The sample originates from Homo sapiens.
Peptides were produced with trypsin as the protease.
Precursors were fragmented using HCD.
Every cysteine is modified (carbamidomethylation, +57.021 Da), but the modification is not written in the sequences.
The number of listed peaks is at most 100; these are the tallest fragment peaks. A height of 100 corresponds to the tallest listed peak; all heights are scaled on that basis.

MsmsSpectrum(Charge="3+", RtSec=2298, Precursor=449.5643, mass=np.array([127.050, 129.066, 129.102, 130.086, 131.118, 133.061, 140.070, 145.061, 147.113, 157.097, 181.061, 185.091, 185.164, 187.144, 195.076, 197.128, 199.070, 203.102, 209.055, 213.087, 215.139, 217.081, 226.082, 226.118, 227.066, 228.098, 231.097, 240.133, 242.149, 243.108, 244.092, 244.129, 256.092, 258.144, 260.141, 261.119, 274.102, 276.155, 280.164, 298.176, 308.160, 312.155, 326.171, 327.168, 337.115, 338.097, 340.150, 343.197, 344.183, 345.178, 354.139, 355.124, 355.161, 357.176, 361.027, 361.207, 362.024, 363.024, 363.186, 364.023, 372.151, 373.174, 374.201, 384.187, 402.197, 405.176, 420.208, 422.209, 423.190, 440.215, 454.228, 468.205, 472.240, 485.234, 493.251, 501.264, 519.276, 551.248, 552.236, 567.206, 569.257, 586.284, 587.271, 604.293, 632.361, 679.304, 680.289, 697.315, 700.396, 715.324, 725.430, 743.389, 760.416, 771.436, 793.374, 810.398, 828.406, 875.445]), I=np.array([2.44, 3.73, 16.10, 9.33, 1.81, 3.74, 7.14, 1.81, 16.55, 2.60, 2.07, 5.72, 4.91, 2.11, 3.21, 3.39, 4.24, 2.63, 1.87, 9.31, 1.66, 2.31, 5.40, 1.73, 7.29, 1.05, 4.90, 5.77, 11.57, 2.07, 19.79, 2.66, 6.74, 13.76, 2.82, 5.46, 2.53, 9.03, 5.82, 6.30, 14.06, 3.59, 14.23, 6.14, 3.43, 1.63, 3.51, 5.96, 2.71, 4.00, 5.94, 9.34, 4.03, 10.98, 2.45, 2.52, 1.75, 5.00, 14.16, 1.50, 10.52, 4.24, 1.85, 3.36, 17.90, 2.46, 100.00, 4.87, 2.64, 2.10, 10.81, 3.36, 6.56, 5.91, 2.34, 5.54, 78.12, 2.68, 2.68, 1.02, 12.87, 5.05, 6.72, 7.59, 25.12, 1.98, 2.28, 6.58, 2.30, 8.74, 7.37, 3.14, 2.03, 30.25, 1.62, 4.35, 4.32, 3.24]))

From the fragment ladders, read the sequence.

Converting the precursor at m/z 449.5643 (3+) to neutral mass gives 1345.671 Da.

y ions read from the C-terminal end; the starting point is water plus a proton (19.018):
y1 147.113: +128.095 = K
y2 276.155: +129.042 = E
y3 363.186: +87.031 = S
y4 420.208: +57.022 = G
y5 519.276: +99.068 = V
y6 632.361: +113.085 = L/I
y7 760.416: +128.055 = Q
y8 875.445: +115.029 = D
Between the last y ion and the whole peptide (MH+): 471.23 = an unassigned stretch

b series, read from the N-terminus, beginning at a proton (1.007):
b2 231.097: +230.090 = maybe E + T, or M + V; order not shown
b3 344.183: +113.086 = L/I
b4 472.240: +128.057 = Q
b5 587.271: +115.031 = D
b6 715.324: +128.053 = Q
b7 828.406: +113.082 = L/I

That gives (230.090 Da)LQDQLVGSEK; these steps do not settle the rest. Each L may be isoleucine.

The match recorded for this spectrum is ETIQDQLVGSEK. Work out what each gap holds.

- ET: calculated 230.090, observed 230.090
The peptide's calculated mass is 1345.673 Da.

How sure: 99%
Explained peaks:
y1	147.11
y2	276.16
y3	363.19
y4	420.21
y5	519.28
y5^2	260.14
y6	632.36
y7	760.42
y8	875.45
b2	231.10
b3	344.18
b4	472.24
b5	587.27
b6	715.32
b7	828.41
y1-18	129.10
y1-17	130.09
y2-18	258.14
y3-18	345.18
y4-18	402.20
y5-18	501.26
y7-17	743.39
y9-18^2	493.25
b2-18	213.09
b3-18	326.17
b4-18	454.23
b5-18	569.26
b6-18	697.32
b7-18	810.40
a2	203.10
int(GS-18)	127.05
int(GS)	145.06
int(VG)	157.10
int(TI-28)	187.14
int(TI-18)	197.13
int(SE-18)	199.07
int(TI)	215.14
int(SE)	217.08
int(VGS-18)	226.12
int(IQ)	242.15
int(QD)	244.09
int(VGS)	244.13
int(GSE-18)	256.09
int(GSE)	274.10
int(TIQ)	343.20
int(IQD)	357.18
int(QDQ)	372.15
int(VGSE)	373.17
int(IQDQ)	485.23